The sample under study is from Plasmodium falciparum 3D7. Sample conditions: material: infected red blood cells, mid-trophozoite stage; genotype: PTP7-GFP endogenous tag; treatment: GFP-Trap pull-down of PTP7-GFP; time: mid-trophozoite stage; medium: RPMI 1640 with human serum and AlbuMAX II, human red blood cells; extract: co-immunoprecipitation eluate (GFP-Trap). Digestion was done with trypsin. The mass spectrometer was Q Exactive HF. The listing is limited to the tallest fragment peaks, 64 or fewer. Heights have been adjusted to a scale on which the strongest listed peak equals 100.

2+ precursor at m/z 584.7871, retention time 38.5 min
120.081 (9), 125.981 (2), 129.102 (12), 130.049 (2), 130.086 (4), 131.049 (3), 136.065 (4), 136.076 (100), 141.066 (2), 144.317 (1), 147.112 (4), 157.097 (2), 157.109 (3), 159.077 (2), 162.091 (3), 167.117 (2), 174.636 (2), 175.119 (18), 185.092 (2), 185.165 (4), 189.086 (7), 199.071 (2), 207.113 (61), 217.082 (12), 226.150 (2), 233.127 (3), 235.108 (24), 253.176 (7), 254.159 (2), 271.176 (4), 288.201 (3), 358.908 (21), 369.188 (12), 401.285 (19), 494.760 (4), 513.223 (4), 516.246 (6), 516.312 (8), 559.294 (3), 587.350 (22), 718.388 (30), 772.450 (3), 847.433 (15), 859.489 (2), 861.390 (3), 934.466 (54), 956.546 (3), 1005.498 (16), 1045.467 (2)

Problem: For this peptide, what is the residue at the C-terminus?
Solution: Arginine (R).

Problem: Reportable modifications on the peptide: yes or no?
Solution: No.

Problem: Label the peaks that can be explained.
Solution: y1 (175.119), y2 (288.201), y3 (401.285), y4 (516.312), y5 (587.350), y6 (718.388), y7 (847.433), y8 (934.466), y9 (1005.498), b2 (235.108), y1-H2O (157.109), y2-NH3 (271.176), a2 (207.113), AS-H2O internal (141.066), AS internal (159.077), SE-CO internal (189.086), SE-H2O internal (199.071), SE internal (217.082), Y immonium (136.076)

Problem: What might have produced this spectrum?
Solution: YASEMADILR
Match probability: 0.99

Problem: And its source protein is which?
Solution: ATP synthase subunit epsilon, mitochondrial, putative (PF3D7_0715500, Q8IBU5), residues 12 to 21.